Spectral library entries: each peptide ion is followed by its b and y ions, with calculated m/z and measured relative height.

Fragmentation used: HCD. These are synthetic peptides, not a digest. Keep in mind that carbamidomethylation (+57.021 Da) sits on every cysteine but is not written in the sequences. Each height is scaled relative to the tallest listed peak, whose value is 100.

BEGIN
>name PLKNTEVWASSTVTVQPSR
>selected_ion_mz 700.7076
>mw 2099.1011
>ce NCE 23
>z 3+
359.204|27(y_3) 484.764|9(b_8++) 487.262|27(y_4) 520.282|18(b_9++) 563.798|18(b_10++) 586.331|36(y_5)
607.314|9(b_11++) 657.838|9(b_12++) 687.378|100(y_6) 707.372|9(b_13++) 757.896|18(b_14++) 782.441|18(b_7)
786.447|45(y_7) 871.460|9(b_16++) 887.495|27(y_8) 974.527|18(y_9) 1039.557|9(b_9) 1061.559|27(y_10)
1132.596|9(y_11)
END

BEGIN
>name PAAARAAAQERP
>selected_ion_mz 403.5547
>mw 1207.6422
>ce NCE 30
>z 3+
169.097|3(b_2) 234.140|1(b_5++) 269.658|3(b_6++) 305.177|2(b_7++) 485.265|3(y_9++) 520.783|33(y_10++)
538.310|3(b_6) 556.302|100(y_11++) 600.310|6(y_5) 609.347|3(b_7) 671.347|3(y_6) 742.384|2(y_7)
END

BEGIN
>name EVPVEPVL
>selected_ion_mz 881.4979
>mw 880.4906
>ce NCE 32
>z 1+
229.118|6(b_2) 231.170|13(y_2) 326.171|100(b_3) 328.223|63(y_3) 425.239|5(b_4) 457.266|8(y_4)
554.282|8(b_5) 653.387|27(y_6)
END

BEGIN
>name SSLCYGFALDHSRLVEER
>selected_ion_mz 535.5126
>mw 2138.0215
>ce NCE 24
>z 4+
175.071|18(b_2) 175.119|2(y_1) 288.155|3(b_3) 304.162|5(y_2) 342.521|3(y_8+++) 418.558|2(y_10+++)
442.237|3(y_11+++) 444.749|2(y_7++) 448.186|3(b_4) 491.260|5(y_12+++) 510.267|23(y_13+++) 513.278|11(y_8++)
564.622|48(y_14+++) 570.791|10(y_9++) 612.630|10(b_16+++) 617.965|100(y_15+++) 627.333|15(y_10++) 655.660|60(y_16+++)
662.852|18(y_11++) 684.670|8(y_17+++) 736.386|6(y_12++) 764.897|29(y_13++) 846.429|24(y_14++) 926.444|3(y_15++)
END

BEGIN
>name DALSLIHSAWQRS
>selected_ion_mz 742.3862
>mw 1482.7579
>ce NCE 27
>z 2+
106.050|4(y_1) 187.071|9(b_2) 262.151|7(y_2) 300.155|19(b_3) 387.187|23(b_4) 390.210|8(y_3)
436.212|16(y_7++) 492.754|11(y_8++) 500.271|25(b_5) 549.296|14(y_9++) 576.289|22(y_4) 592.812|35(y_10++)
613.356|15(b_6) 647.326|18(y_5) 649.354|22(y_11++) 684.873|23(y_12++) 689.865|19(b_12++) 734.358|66(y_6)
750.414|24(b_7) 837.446|7(b_8) 871.417|100(y_7) 908.484|7(b_9) 984.501|41(y_8) 1094.563|5(b_10)
1097.585|12(y_9) 1184.617|13(y_10)
END

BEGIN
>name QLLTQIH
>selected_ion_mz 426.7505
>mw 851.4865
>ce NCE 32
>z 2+
156.077|100(y_1) 242.150|7(b_2) 249.637|1(y_4++) 269.161|36(y_2) 306.179|2(y_5++) 355.234|3(b_3)
397.219|10(y_3) 456.282|5(b_4) 498.267|46(y_4) 611.351|26(y_5) 724.435|3(y_6)
END

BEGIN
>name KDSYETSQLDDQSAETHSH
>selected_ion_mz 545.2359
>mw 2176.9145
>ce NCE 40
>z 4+
156.077|100(y_1) 190.587|2(y_3++) 241.111|4(y_4++) 243.109|41(y_2) 244.129|20(b_2) 331.161|7(b_3)
341.151|4(y_6++) 380.168|22(y_3) 384.667|3(y_7++) 448.696|3(y_8++) 481.215|27(y_4) 494.225|22(b_4)
506.210|7(y_9++) 563.723|4(y_10++) 610.258|22(y_5) 623.267|22(b_5) 681.295|24(y_6) 724.315|13(b_6)
768.327|34(y_7) 896.386|5(y_8) 939.405|8(b_8) 1011.413|4(y_9) 1126.440|6(y_10)
END

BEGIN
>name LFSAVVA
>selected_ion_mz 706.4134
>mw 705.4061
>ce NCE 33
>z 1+
189.123|31(y_2) 261.160|80(b_2) 348.192|91(b_3) 419.229|100(b_4) 518.297|76(b_5)
END

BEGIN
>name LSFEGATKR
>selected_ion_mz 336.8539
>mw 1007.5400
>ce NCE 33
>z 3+
175.119|70(y_1) 201.123|6(b_2) 202.634|2(y_3++) 238.153|1(y_4++) 266.664|7(y_5++) 303.214|12(y_2)
331.185|2(y_6++) 404.262|17(y_3) 404.719|3(y_7++) 475.299|12(y_4) 532.320|100(y_5) 661.363|89(y_6)
808.431|3(y_7)
END

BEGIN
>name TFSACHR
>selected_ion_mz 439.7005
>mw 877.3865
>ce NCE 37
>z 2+
175.119|52(y_1) 249.123|5(b_2) 312.178|8(y_2) 315.642|5(y_5++) 472.209|20(y_3) 543.246|30(y_4)
630.278|100(y_5) 777.346|7(y_6)
END

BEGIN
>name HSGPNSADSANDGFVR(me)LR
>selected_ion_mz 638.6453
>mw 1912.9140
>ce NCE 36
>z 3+
175.119|25(y_1) 225.098|75(b_2) 282.120|4(b_3) 288.203|8(y_2) 381.243|100(y_6++) 438.756|2(y_7++)
458.320|1(y_3) 493.215|4(b_5) 495.778|4(y_8++) 531.296|4(y_9++) 574.812|74(y_10++) 580.247|4(b_6)
632.326|13(y_11++) 651.284|1(b_7) 667.844|9(y_12++) 711.360|17(y_13++) 761.478|35(y_6) 766.311|6(b_8)
768.382|10(y_14++) 816.908|29(y_15++) 845.419|72(y_16++) 853.344|1(b_9) 888.935|73(y_17++) 1148.617|2(y_10)
1153.450|4(b_12)
END

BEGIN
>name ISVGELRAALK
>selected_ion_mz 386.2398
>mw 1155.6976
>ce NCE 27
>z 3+
147.113|13(y_1) 201.123|9(b_2) 260.197|4(y_2) 336.232|4(y_6++) 400.753|1(y_7++) 429.264|26(y_8++)
478.798|46(y_9++) 522.314|100(y_10++) 558.372|1(y_5) 671.456|5(y_6) 800.499|2(y_7) 857.520|23(y_8)
897.515|7(b_9)
END